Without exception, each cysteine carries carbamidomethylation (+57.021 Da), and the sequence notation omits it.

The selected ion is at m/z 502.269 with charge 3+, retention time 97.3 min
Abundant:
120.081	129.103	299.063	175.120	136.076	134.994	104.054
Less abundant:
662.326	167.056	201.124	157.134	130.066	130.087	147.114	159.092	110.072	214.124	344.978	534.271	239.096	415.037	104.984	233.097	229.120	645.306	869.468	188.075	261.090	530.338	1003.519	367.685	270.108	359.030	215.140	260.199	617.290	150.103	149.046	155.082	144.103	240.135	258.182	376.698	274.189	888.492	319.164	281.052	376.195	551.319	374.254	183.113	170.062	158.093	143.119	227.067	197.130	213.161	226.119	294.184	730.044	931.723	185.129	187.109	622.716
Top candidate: MEIKDLLQEMVR
Certainty: secure
Mods: none | Calculated mass: 1503.7789 Da | Share of listed intensity explained: 20% | Protein: Strongly similar to putative secretion protein PilU (pilU, Q1PX81) | Precursor neutral mass: 1503.785 Da
Assigned peaks: 175.120 is y1, 274.189 is y2, 534.271 is y4, 662.326 is y5, 888.492 is y7, 1003.519 is y8, 261.090 is b2, 617.290 is b5, 158.093 is y1-NH3, 645.306 is y5-NH3, 233.097 is a2, 104.054 is imm(M)

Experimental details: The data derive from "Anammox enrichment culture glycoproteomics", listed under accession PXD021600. Species in the dataset: Candidatus Kuenenia stuttgartensis and Candidatus Brocadia sapporoensis. Sample conditions: material: enrichment culture biomass. Cleavage enzyme: trypsin. The peptide ions were fragmented by HCD; the mass spectrometer was Q Exactive.